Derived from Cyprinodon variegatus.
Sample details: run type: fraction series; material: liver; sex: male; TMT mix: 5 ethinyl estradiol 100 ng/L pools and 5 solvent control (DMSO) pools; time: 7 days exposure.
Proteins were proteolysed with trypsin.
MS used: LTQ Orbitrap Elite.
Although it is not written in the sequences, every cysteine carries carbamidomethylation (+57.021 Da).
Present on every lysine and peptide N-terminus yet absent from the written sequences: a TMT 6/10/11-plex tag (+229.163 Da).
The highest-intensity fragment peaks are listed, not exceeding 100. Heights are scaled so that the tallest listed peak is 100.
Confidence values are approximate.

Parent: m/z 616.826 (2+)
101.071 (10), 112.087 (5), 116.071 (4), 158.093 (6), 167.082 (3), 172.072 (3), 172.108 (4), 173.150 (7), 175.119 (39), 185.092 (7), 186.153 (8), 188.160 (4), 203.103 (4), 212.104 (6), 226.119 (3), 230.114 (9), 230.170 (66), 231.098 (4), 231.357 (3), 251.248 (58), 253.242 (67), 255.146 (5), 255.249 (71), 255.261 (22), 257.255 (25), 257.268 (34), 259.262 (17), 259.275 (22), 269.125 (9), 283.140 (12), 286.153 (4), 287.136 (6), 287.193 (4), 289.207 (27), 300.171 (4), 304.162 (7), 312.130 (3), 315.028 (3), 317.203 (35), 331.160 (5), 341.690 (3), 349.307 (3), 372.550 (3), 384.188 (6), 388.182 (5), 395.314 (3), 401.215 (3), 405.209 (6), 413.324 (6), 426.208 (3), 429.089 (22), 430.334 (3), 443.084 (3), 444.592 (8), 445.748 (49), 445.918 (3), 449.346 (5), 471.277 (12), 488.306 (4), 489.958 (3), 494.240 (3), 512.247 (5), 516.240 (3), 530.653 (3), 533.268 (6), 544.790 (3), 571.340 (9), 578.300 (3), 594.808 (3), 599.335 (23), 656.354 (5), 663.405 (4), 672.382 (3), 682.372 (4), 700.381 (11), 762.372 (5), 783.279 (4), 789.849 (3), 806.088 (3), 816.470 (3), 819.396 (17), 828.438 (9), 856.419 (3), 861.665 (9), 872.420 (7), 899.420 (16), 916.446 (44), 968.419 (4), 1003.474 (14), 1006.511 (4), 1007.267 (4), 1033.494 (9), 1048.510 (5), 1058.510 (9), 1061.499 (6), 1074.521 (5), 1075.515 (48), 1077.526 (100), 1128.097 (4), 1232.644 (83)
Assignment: SPGQTQTER (firm, 99%)
Elemental formula: C47[13C]4H86N15[15N]O19
Intensity explained: 38%
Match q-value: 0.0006
Protein match: Dpy-19-like 1, like (H. sapiens) (A0A3Q2EDF3)
Position in protein: 12-20
Species: Cyprinodon variegatus
Neutral mass: 1231.637 Da
Order not shown by the fragments: none
Matched peaks: 101.071 imm. Q | 112.087 imm. R-NH3 | 158.093 y1-NH3 | 175.119 y1 | 230.170 whole tag | 283.140 int. PGQ | 286.153 y2-H2O | 287.136 y2-NH3 | 289.207 a1 | 304.162 y2 | 317.203 b1 | 331.160 int. TQT | 384.188 int. PGQT | 388.182 y3-NH3 | 405.209 y3 | 471.277 b3 | 512.247 int. PGQTQ | 516.240 y4-NH3 | 533.268 y4 | 571.340 a4 | 599.335 b4 | 682.372 b5-H2O | 700.381 b5 | 762.372 y6 | 819.396 y7 | 828.438 b6 | 899.420 y8-NH3 | 916.446 y8 | 1232.644 p